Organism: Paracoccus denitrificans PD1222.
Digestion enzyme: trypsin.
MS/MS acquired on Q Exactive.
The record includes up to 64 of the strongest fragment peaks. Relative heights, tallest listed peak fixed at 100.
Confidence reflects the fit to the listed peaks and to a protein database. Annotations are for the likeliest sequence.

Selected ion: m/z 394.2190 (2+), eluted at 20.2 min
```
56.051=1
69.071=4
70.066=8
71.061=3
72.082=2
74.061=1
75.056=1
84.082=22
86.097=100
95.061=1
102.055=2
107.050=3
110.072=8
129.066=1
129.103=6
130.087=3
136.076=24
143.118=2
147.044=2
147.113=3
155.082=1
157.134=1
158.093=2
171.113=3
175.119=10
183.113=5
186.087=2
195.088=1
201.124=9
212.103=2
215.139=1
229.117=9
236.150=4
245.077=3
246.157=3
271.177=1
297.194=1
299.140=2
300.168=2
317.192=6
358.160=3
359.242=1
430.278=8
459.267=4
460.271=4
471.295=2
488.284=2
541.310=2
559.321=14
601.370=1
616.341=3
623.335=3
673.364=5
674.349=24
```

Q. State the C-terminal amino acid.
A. R, arginine.

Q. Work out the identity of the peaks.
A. y1 = 175.119 | y2 = 246.157 | y3 = 317.192 | y4 = 430.278 | y5 = 559.321 | y6 = 674.349 | b2 = 229.117 | b3 = 358.160 | y1-NH3 = 158.093 | y3-NH3 = 300.168 | y5-H2O = 541.310 | a2 = 201.124 | int(DE) = 245.077 | Imm-L/I = 86.097 | Imm-E = 102.055

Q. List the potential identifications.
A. IDELAAR (confidence 0.90)

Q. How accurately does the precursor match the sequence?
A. From the calculated m/z, 394.2191, an error of -0.2 ppm follows.

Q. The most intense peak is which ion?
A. m/z 86.097 represents Imm-L/I, namely the immonium ion of leucine or isoleucine.

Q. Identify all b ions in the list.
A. b2 and b3.